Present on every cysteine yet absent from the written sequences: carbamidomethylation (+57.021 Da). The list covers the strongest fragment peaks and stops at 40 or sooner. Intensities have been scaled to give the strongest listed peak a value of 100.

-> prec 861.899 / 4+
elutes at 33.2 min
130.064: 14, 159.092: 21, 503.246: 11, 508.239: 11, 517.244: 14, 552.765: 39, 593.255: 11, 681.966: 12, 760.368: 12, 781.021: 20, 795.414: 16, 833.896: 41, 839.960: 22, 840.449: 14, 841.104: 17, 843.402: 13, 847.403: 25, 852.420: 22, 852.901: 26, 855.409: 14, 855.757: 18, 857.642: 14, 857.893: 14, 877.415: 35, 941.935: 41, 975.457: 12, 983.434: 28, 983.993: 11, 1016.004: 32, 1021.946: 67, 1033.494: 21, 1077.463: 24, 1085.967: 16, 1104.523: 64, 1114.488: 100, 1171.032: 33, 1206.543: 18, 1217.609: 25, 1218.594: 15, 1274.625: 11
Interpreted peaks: 983.43 [y8]; 833.90 [y14(2+)]; 877.42 [y15(2+) +S]; 941.94 [y16(2+) +E]; 1021.95 [y17(2+) +C]; 1085.97 [y18(2+) +Q]; 1114.49 [y19(2+) +G]; 1171.03 [y20(2+) +L]; 781.02 [y20(3+)]; 1206.54 [y21(2+) +A]; 760.37 [b7]; 847.40 [b8 +S]; 1033.49 [b9 +W]; 517.24 [b9(2+)]; 1104.52 [b10 +A]; 552.77 [b10(2+)]; 1217.61 [b11 +L]; 1274.63 [b12 +G]; 1077.46 [y18-NH3(2+)]; 508.24 [b9-H2O(2+)]; 857.64 [parent-NH3(4+)]; 159.09 [imm W]; 857.89 [parent-NH3(4+) 13C]
Match: NARVFGDSWALGQCESPDETIKPCEAHQNK
Estimated probability: 90%
PTMs: only the fixed ones
Matched intensity: 71%
Cleavages seen: 11 of 29
Precursor neutral mass: 3443.567 Da
Order not fixed by the main ion series: N1-D7, P17-K22, P23-K30

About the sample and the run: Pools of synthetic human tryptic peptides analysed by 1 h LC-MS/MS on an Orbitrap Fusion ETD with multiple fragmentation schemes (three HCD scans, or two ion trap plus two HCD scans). Sample conditions: run type: standard. The experiment used HCD for fragmentation. No biological sample was used; the peptides were synthesised.